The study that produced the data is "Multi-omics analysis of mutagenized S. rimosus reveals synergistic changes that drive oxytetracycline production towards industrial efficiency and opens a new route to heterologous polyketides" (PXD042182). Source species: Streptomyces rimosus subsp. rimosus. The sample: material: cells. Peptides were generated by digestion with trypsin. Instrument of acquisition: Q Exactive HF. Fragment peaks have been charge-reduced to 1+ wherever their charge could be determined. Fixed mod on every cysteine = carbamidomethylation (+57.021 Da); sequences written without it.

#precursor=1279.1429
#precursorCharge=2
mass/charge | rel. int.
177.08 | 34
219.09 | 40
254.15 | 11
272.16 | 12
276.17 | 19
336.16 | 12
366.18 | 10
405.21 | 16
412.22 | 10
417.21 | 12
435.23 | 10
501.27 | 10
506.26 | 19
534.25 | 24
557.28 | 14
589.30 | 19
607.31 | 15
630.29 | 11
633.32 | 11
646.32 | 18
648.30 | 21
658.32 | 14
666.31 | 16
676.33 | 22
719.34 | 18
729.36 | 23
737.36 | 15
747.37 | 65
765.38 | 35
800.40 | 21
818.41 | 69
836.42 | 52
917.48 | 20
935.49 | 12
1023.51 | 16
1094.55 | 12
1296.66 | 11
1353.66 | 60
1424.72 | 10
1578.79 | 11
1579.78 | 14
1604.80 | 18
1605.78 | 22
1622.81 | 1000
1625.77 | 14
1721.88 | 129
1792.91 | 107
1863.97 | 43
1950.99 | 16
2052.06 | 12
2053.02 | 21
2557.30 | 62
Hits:
1. AVTYATSAAVPTAGTTAYNLVEETR (confidence 99%)
Chemical formula: C111H177N29O40
Calculated monoisotopic mass: 2556.2708 Da
Precursor mass error: +0.2 ppm
Matched intensity: 85%
Bond coverage: 17 of 24
From protein: Zinc-type alcohol dehydrogenase-like protein (SRIMR7_20335, A0ABY3Z2K5)
Protein positions: 116-140
Organism: Streptomyces rimosus
Observed mass: 2556.271 Da
Labelled peaks: 254.15 (b(3)-H2O) | 272.16 (b(3)) | 276.17 (y(2)) | 336.16 (internal TYA) | 405.21 (y(3)) | 417.21 (b(4)-H2O) | 435.23 (b(4)) | 506.26 (b(5)) | 534.25 (y(4)) | 589.30 (b(6)-H2O) | 607.31 (b(6)) | 633.32 (y(5)) | 676.33 (b(7)-H2O) | 747.37 (b(8)-H2O) | 765.38 (b(8)) | 818.41 (b(9)-H2O) | 836.42 (b(9)) | 917.48 (b(10)-H2O) | 935.49 (b(10)) | 1023.51 (y(8)) | 1094.55 (y(9)) | 1296.66 (y(11)) | 1353.66 (y(12)) | 1424.72 (y(13)) | 1604.80 (y(15)-H2O) | 1605.78 (y(15)-NH3) | 1622.81 (y(15)) | 1721.88 (y(16)) | 1792.91 (y(17)) | 1863.97 (y(18)) | 1950.99 (y(19)) | 2052.06 (y(20)) | 2557.30 (precursor)